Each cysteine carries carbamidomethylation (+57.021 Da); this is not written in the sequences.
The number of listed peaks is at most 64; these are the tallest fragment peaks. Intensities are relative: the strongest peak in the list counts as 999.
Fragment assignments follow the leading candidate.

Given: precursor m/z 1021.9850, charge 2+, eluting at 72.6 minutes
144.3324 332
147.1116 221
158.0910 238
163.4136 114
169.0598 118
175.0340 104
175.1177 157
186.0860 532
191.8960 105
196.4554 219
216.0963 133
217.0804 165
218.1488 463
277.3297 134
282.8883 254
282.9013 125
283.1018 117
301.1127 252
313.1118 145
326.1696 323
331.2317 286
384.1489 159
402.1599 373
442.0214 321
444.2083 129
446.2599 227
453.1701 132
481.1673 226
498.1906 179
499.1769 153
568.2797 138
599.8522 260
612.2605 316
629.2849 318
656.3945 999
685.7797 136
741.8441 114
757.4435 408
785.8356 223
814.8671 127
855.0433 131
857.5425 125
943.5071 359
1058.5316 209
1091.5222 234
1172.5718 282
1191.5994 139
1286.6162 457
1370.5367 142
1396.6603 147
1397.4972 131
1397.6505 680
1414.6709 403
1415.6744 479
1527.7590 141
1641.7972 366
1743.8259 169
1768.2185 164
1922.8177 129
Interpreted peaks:
- 656.3945: y6
- 1397.6505: y13-NH3
- 186.0860: b2
- 1415.6744: y13 M+1
- 218.1488: y2
- 1286.6162: y12
- 757.4435: y7
- 1414.6709: y13
- 402.1599: b4
- 1641.7972: y15
- 943.5071: y9
- 326.1696: int PLD
- 629.2849: b6
- 612.2605: b6-NH3
- 331.2317: y3
- 1172.5718: y11
- 301.1127: b3
- 158.0910: a2
- 446.2599: y4
- 147.1116: y1
- 1058.5316: y10
- 498.1906: b5-H2O
- 217.0804: int DT
- 384.1489: b4-H2O
- 499.1769: b5-NH3
- 1396.6603: y13-H2O
- 1370.5367: b13-NH3
- 1527.7590: y14
- 216.0963: int TN
- 444.2083: int DTNI
- 169.0598: b2-NH3
- 283.1018: b3-H2O
Rank 1: NADTNIQNNDGETPLDIAK (confidence 99%)
Elemental formula: C83H135N25O35 | Theoretical neutral mass: 2041.9552 Da | Mass error: +0.1 ppm | Explained intensity: 68% | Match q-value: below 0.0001 | Measured neutral mass: 2041.955 Da

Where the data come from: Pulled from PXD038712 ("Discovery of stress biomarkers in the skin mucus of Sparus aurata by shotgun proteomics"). Species sampled: Sparus aurata. Experimental condition: material: skin mucus; treatment: repeated net-handling. The digesting enzyme was trypsin. The data come from Q Exactive.